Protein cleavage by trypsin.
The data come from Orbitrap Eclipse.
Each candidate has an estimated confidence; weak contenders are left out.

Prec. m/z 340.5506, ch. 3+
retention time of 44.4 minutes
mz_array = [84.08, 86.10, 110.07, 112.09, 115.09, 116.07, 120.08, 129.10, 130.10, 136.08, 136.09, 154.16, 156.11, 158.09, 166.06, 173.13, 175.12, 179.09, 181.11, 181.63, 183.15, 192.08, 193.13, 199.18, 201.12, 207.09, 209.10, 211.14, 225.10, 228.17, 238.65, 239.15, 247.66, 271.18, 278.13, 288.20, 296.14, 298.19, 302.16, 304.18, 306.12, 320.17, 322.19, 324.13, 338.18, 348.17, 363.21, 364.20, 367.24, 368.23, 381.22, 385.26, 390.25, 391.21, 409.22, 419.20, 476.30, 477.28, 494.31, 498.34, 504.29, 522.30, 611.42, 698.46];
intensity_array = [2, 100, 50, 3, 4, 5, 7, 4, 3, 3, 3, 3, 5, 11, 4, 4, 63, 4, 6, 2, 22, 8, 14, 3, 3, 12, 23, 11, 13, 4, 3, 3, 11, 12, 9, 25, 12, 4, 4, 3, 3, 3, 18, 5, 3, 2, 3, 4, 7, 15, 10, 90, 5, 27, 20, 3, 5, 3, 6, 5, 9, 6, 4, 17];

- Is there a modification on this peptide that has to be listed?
  No, none to report.

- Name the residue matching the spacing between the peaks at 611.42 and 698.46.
  Subtraction gives 87.04, which matches the residue mass of serine (S) (87.03).

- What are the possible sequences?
  IAHSLLPLR
ID confidence: 99%

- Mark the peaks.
  y1 at 175.12, y2 at 288.20, y3 at 385.26, y3++ at 193.13, y4 at 498.34, y5 at 611.42, y6 at 698.46, b3 at 322.19, b4 at 409.22, b5 at 522.30, y1-NH3 at 158.09, y2-NH3 at 271.18, y3-H2O at 367.24, y3-NH3 at 368.23, b3-H2O at 304.18, b4-H2O at 391.21, b5-H2O at 504.29, a4 at 381.22, a5 at 494.31, int. SL-CO at 173.13, int. AH-CO at 181.11, int. LP-CO at 183.15, int. SL at 201.12, int. HS-H2O at 207.09, int. AH at 209.10, int. LP at 211.14, int. HS at 225.10, int. AHS-H2O at 278.13, int. AHS at 296.14, int. HSL-H2O at 320.17, int. HSL at 338.18, immonium L/I at 86.10, immonium H at 110.07, immonium R-NH3 at 112.09